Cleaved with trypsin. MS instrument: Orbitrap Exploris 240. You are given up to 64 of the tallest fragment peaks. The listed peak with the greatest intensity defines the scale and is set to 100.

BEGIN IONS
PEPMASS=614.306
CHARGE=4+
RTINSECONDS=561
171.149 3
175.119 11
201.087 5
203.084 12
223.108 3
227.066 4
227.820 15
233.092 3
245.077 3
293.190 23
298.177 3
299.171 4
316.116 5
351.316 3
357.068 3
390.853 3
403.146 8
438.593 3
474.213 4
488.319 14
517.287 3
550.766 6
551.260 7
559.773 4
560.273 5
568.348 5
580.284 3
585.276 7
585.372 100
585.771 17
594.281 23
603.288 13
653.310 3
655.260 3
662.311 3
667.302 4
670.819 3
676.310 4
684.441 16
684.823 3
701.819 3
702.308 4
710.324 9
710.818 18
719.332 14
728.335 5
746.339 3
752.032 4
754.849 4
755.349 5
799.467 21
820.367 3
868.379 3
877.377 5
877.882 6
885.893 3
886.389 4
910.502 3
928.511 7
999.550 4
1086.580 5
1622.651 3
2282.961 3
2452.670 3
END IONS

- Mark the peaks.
  y1 +R (175.119); y4 +SII (488.319); y5 +P (585.372); y5++ (293.190); y6 +V (684.441); y7 +D (799.467); y8 +E (928.511); y9 +A (999.550); y10 +S (1086.580); b3 +QAV (299.171); b11++ (559.773); b12++ +S (603.288); b13++ +Y (684.823); b14++ +S (728.335); b17++ +AED (885.893); y5-NH3 (568.348); y8-H2O (910.502); b5-H2O (517.287); b11-H2O++ (550.766); b11-NH3++ (551.260); b12-H2O++ (594.281); b13-NH3++ (676.310); b14-H2O++ (719.332); b15-H2O++ (754.849); b17-NH3++ (877.377); AE internal (201.087); ED-H2O internal (227.066); ED internal (245.077); PSI internal (298.177); AED internal (316.116); SAED internal (403.146); b11++ isotope (560.273); b15-H2O++ isotope (755.349); b17-NH3++ isotope (877.882); b17++ isotope (886.389)

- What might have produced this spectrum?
  #1 QAVVHHTSGSNSYSAEDVPSIIR (confidence 99%)